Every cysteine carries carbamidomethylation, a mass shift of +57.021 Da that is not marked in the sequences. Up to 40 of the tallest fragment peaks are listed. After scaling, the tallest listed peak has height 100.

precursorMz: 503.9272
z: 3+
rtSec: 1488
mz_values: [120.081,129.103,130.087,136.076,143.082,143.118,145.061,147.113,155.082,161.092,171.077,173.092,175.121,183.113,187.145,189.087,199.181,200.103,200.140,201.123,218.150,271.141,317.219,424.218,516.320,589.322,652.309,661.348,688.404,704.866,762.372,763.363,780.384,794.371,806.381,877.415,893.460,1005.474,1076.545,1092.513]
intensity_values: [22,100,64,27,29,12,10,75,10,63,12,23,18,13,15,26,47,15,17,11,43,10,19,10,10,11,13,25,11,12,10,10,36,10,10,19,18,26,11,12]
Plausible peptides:
1. TSGADRYATAAQVAK (99%)
PTMs: none; Molecular formula: C63H104N20O23; Mass error: +1.0 ppm; Explained intensity: 65%; Cleavages seen: 7 of 14; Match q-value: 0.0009; Measured neutral mass: 1508.760 Da; Stretches of unproven order: G3-A8, T9-A10, A11-Q12
Peaks accounted for: 129.103 is y1-H2O; 130.087 is y1-NH3; 136.076 is immonium Y; 143.082 is AA internal; 145.061 is SG internal; 147.113 is y1; 155.082 is AT-H2O internal; 161.092 is a2; 171.077 is b2-H2O; 173.092 is AT internal; 189.087 is b2; 200.103 is AQ internal; 200.140 is y2-H2O; 201.123 is y2-NH3; 218.150 is y2; 271.141 is AAQ internal; 317.219 is y3; 516.320 is y5; 661.348 is y13^2; 688.404 is y7; 704.866 is y14^2

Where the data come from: Conditions of this sample: organism: Clostridium kluyveri-dominated enrichment culture; material: cell pellet; medium: mineral medium. The proteins underwent trypsin digestion. Acquisition details: instrument Q Exactive, fragmentation HCD.